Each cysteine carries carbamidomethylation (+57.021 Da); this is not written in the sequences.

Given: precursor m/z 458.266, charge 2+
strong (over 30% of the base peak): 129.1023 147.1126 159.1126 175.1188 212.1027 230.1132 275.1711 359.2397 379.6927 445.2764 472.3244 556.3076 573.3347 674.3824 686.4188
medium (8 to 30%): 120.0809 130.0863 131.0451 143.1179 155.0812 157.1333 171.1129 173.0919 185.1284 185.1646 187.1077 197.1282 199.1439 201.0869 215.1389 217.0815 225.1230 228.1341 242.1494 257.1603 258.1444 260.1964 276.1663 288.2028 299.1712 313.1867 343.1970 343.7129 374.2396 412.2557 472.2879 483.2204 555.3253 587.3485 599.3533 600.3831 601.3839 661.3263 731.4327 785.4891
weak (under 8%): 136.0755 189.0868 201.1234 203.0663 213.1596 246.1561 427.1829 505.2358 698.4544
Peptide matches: {"[Carbamyl]-SVIQAVQK": 0.70, "[Carbamyl]-SVLQAVQK": 0.20}
The sequence fits with Ile and with Leu.
Precursor neutral mass: 914.517 Da
Fragment assignments (best match):
686.4188 y6
212.1027 b2-H2O
573.3347 y5
445.2764 y4
556.3076 y5-NH3
129.1023 y1-H2O
147.1126 y1
275.1711 y2
230.1132 b2
258.1444 y2-NH3
374.2396 y3
313.1867 int(IQA)
130.0863 y1-NH3
257.1603 y2-H2O
299.1712 int(QAV)
343.1970 b3
412.2557 int(VIQA)
343.7129 y6 2+
131.0451 b1
785.4891 y7

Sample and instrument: The specimen is from Homo sapiens. The sample: strain: LX-2; material: hepatic stellate cells (live-cell labeling); comparison: 20 µM DP-PT probe versus 20 µM DP-PT probe plus 100 µM DP. For digestion, trypsin was used. For these measurements the instrument was Q Exactive and fragmentation was done by HCD.